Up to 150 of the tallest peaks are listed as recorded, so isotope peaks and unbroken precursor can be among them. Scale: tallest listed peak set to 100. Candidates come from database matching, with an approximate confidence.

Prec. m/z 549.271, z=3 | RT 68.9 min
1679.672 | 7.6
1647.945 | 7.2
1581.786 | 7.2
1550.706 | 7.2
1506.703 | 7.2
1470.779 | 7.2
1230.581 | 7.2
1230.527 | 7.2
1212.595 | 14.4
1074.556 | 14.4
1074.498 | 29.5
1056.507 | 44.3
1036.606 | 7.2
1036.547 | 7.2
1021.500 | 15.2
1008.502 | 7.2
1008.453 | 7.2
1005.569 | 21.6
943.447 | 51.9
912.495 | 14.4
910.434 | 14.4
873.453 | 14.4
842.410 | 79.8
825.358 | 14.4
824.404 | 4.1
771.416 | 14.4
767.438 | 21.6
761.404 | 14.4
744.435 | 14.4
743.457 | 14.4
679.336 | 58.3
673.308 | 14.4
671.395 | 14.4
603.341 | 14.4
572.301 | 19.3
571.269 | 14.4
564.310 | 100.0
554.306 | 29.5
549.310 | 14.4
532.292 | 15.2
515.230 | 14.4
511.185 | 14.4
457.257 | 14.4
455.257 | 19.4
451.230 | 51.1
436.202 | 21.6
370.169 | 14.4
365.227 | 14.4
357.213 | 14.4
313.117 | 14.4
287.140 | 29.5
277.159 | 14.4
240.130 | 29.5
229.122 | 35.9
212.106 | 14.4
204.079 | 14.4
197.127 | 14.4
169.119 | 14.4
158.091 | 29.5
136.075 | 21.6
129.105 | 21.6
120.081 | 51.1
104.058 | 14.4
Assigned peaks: 451.230 [y3] | 564.310 [y4] | 679.336 [y5] | 842.410 [y6] | 943.447 [y7] | 1074.498 [y8] | 1230.581 [y10] | 572.301 [b7] | 158.091 [y1-NH3] | 287.140 [y2-NH3] | 824.404 [y6-H2O] | 212.106 [b3-H2O] | 511.185 [internal MTYD] | 120.081 [immonium F] | 136.075 [immonium Y]
Interpretation: ATGSVGVMTYDLFER
Match confidence: 99%
Could also be: none
Molecular formula: C72H112N18O24S | Calculated mass: 1644.7818 Da | Intensity explained: 44% | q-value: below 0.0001 | Measured neutral mass: 1644.791 Da

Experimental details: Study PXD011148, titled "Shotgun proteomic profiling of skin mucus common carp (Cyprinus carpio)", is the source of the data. The sample was taken from Cyprinus carpio. Sample conditions: material: skin mucus; treatment: Ichthyophthirius multifiliis exposure by cohabitation; time: 9 days post-exposure; group: exposed 9 days. Peptides were generated by digestion with trypsin. The measurements were made on TripleTOF 5600.